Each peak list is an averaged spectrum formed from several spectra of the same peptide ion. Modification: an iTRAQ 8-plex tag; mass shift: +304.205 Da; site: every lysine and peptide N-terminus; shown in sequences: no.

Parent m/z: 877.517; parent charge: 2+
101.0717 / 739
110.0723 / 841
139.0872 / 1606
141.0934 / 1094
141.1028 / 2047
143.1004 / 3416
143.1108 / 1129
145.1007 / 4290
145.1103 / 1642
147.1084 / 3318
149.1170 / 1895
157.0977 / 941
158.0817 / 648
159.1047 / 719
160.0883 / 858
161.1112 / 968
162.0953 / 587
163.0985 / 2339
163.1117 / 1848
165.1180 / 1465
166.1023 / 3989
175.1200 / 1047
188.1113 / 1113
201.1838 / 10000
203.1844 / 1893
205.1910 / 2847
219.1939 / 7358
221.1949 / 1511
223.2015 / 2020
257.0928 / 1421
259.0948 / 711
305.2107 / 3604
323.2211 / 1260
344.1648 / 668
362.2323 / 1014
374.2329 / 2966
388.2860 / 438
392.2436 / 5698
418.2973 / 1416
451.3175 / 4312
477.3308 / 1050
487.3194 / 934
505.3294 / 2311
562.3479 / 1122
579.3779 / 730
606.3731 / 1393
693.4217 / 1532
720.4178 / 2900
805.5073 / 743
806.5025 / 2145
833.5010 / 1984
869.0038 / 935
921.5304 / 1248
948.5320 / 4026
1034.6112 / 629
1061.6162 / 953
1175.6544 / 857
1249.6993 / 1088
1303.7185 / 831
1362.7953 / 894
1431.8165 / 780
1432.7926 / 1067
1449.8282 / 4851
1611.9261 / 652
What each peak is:
b1	392.2436
y1	451.3175
b6	948.5320
tag ion	305.2107
b4	720.4178
b2	505.3294
y4	806.5025
b5	833.5010
y3	693.4217
b3	606.3731
y5	921.5304
y2-17	562.3479
y8	1249.6993
a2	477.3308
b7	1061.6162
precursor-17^2	869.0038
b2-18	487.3194
y9	1362.7953
b8	1175.6544
b9	1303.7185
a5	805.5073
imm. Q	101.0717
y2	579.3779
y6	1034.6112
Assignment: SITNIDLNQK (very high, 99%)
Modifications: only the fixed ones | Calculated mass: 1753.0195 Da | Intensity explained: 35% | Bonds covered: 9 of 9 | Order not fixed by the main ion series: none

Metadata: Biological source: Escherichia coli. The peptide ions were fragmented by HCD.